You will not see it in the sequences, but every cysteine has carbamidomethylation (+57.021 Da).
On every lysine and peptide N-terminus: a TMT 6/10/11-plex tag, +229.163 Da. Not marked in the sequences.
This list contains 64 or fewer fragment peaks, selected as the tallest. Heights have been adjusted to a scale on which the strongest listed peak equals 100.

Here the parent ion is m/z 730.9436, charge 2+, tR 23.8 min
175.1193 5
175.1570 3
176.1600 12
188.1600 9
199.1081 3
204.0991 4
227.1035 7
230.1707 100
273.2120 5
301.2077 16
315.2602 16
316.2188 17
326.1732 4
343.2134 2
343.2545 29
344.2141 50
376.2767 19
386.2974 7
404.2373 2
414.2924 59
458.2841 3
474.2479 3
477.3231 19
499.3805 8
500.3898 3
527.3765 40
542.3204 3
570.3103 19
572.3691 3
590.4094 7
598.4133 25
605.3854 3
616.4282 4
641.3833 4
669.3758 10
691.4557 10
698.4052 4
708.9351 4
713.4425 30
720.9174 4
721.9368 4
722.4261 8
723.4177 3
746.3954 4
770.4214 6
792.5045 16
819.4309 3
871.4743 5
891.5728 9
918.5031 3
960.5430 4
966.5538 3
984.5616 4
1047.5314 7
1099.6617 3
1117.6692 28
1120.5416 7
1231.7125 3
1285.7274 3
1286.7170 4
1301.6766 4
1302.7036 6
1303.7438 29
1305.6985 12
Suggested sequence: NPEVTTITK - secure
Theoretical neutral mass: 1459.8652 Da
Error: +5.1 ppm
Share of listed intensity explained: 46%
Backbone bonds with an ion: 7 of 8
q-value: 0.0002
Protein: Titin (TTN, Q8WZ42)
Location: 22587-22595
Organism: Homo sapiens
Measured neutral mass: 1459.873 Da
Stretches of unproven order: P2-E3
Explained peaks:
230.1707 → whole tag
316.2188 → a1
326.1732 → internal-PEV
344.2141 → b1
376.2767 → y1
477.3231 → y2
542.3204 → a3
570.3103 → b3
590.4094 → y3
641.3833 → a4
669.3758 → b4
691.4557 → y4
721.9368 → precursor-18^2
722.4261 → precursor-17^2
770.4214 → b5
792.5045 → y5
871.4743 → b6
891.5728 → y6
966.5538 → b7-18
984.5616 → b7
1099.6617 → y8-18
1117.6692 → y8

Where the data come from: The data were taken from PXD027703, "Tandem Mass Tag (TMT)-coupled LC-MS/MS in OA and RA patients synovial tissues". In terms of species, the sample is from Homo sapiens. Experimental condition: run type: fraction series; material: synovial tissue; mixed groups: rheumatoid arthritis pools and osteoarthritis pools; extract: high pH reversed-phase peptide fraction. The enzyme used for digestion was trypsin. Tandem mass spectra were obtained on Q Exactive by means of HCD fragmentation.